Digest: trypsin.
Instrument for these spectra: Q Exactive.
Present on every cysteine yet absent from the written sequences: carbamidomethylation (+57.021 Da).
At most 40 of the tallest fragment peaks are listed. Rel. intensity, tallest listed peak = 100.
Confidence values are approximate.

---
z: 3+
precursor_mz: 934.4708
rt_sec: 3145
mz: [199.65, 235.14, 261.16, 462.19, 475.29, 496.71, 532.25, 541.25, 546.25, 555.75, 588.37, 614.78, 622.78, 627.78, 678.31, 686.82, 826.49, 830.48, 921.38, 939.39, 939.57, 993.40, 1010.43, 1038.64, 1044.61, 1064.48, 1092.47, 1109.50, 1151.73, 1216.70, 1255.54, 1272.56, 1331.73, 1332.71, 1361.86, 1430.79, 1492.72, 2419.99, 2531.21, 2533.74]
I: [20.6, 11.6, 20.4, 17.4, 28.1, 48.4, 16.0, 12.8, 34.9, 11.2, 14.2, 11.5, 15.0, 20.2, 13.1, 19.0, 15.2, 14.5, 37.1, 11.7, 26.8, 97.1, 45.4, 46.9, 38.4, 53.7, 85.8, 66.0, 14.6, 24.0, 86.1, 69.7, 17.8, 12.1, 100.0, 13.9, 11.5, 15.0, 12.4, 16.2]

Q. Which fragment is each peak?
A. 261.16: y2 +NK, 475.29: y4 +TL, 588.37: y5 +L, 830.48: y7 +NQ, 1044.61: y9 +TI, 1216.70: y11 +TA, 1331.73: y12 +D, 1430.79: y13 +V, 939.39: b7, 1010.43: b8 +A, 1109.50: b9 +V, 1272.56: b10 +Y, 921.38: b7-H2O, 993.40: b8-NH3, 496.71: b8-H2O 2+, 1092.47: b9-NH3, 546.25: b9-H2O 2+, 1255.54: b10-NH3, 627.78: b10-H2O 2+

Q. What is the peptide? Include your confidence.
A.
  QYNCHVHAVYVVDTATINQLTLNK | 99%

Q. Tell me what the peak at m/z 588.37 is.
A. The peak at m/z 588.37 belongs to y5, i.e. the last 5 residues (LTLNK), charge 1+.

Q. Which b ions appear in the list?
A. b7, b8, b9 and b10.

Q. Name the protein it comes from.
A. Universal stress family protein (FUT82_10575, A0A0B7GYU9, Treponema phagedenis), residues 32 to 55.